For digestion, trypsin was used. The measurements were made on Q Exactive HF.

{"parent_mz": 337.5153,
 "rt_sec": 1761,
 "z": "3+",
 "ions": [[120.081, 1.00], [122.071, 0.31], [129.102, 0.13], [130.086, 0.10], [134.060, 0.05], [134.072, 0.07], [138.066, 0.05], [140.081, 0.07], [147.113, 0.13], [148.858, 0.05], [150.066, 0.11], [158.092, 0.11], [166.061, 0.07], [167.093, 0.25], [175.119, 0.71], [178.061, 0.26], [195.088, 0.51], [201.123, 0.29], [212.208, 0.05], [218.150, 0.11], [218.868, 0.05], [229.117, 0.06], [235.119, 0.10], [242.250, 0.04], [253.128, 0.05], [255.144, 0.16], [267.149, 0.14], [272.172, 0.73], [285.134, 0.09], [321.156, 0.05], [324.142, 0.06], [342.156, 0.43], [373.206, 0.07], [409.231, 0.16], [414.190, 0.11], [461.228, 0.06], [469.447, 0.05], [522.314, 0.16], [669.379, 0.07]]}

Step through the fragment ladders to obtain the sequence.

Given a precursor m/z of 337.5153 and a charge of 3+, the neutral mass equals 1009.524 Da.

Stepping through the y ions from the C-terminus, beginning from water plus a proton (19.018):
y1 175.119: +156.101 = R
y2 272.172: +97.053 = P
y3 409.231: +137.059 = H
y4 522.314: +113.083 = L/I
y5 669.379: +147.065 = F
From the last y ion to the whole peptide (MH+): 341.15 = a stretch of undetermined residues

b ladder from the N-terminus, baseline proton = 1.007:
b2 195.088: +194.081 = a gap that could be G + H
b3 342.156: +147.068 = F

What the steps support is <194.081>FFLHPR; they leave the rest open. Mass does not tell L from I, so L stands for either.

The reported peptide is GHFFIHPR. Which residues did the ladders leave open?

GH accounts for the 194.081 gap (calc. 194.080).
Peptide mass: 1009.525 Da (calculated).

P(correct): 0.99
Peak labels: imm F 120.081, y1-NH3 158.092, a2 167.093, y1 175.119, b2 195.088, int HP 235.119, y2-NH3 255.144, y2 272.172, int HF 285.134, b3-H2O 324.142, b3 342.156, y3 409.231, y4 522.314, y5 669.379